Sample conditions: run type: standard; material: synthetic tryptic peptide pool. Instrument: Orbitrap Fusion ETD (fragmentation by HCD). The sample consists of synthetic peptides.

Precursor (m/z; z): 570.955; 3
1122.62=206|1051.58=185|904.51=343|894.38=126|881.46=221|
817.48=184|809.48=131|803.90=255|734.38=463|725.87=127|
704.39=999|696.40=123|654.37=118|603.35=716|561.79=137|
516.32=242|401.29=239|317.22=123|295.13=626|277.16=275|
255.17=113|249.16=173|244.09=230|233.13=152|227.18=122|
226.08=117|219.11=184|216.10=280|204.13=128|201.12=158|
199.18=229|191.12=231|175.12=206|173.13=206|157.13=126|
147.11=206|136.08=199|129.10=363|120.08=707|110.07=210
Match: NEC[Carbamidomethyl]GKAFSLTSDLIR, 99%
Modifications: carbamidomethylation on C3
Elemental formula: C72H119N21O25S
Calculated mass: 1709.8407 Da
Matched intensity: 65%
Residues whose order the peaks leave open: N1-E2, G4-K5
Marked peaks: [(120.08, "immonium F"), (173.13, "internal SL-CO"), (175.12, "y1"), (191.12, "internal AF-CO"), (199.18, "internal LI-CO"), (201.12, "internal SL"), (216.10, "a2"), (219.11, "internal AF"), (226.08, "b2-H2O"), (227.18, "internal LI"), (244.09, "b2"), (401.29, "y3"), (516.32, "y4"), (603.35, "y5"), (654.37, "y12^2"), (704.39, "y6"), (725.87, "y13-NH3^2"), (734.38, "y13^2"), (817.48, "y7"), (894.38, "b8"), (904.51, "y8"), (1051.58, "y9"), (1122.62, "y10")]